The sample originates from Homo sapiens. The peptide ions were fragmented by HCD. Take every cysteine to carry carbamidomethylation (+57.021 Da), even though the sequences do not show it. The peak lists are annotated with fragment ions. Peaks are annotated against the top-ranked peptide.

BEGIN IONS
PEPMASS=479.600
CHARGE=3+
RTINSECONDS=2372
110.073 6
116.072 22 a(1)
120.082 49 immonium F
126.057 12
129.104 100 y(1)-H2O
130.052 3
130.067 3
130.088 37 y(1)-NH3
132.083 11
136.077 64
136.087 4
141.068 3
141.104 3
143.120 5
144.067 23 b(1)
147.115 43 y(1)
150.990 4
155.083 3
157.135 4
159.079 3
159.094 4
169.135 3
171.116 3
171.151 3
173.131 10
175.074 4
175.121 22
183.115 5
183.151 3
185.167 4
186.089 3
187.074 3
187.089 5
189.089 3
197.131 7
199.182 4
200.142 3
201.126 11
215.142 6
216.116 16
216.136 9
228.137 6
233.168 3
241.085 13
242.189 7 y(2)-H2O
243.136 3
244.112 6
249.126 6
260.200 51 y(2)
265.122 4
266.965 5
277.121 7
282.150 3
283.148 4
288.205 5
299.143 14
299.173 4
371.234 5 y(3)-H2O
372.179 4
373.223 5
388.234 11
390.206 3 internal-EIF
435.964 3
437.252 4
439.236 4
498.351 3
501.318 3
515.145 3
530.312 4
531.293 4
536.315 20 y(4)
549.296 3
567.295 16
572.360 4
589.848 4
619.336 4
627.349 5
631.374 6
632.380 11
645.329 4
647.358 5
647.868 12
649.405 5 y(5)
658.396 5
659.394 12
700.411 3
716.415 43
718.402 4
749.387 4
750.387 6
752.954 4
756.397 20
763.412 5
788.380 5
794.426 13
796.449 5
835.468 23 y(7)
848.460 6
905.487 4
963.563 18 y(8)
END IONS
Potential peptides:
1. (ac)-TTTKKGEIFELK	90%
Molecular formula: C65H109N15O21
Theoretical neutral mass: 1435.7922 Da
Cleavages seen: 7 of 11
Species: Homo sapiens
Measured neutral mass: 1435.778 Da
Order not shown by the fragments: T2-K4, G6-E7, F9-E10